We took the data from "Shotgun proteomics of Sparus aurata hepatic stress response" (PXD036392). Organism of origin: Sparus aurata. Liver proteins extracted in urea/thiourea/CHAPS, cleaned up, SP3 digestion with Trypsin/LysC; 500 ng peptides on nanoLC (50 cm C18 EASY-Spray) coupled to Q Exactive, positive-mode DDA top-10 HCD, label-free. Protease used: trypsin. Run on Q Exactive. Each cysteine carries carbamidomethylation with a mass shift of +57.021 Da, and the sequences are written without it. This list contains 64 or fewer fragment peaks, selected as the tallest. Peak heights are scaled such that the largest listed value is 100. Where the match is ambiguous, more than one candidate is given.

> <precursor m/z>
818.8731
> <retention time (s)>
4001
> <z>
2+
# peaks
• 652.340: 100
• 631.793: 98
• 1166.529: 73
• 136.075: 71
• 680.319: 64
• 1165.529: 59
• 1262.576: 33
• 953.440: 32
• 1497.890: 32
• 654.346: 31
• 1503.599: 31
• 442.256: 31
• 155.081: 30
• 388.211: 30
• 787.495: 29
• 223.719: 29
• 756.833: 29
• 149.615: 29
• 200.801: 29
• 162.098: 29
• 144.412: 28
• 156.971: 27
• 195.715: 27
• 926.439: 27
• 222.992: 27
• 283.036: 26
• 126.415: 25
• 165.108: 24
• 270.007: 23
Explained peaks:
y6 652.340
y8 953.440
y10 1165.529
y11 1262.576
y11 2+ 631.793
y12 2+ 680.319
int(GP) 155.081
imm(Y) 136.075
y10 13C 1166.529
Potential peptides:
1. YGGPPPDWDGPPPER	0.90
Chemical formula: C75H101N19O23
Mass error: -0.1 ppm
Bond coverage: 5 of 14
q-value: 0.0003
From protein: APOBEC1 complementation factor (A1CF, A0A671WUU6)
Protein positions: 41-55
Taxon: Sparus aurata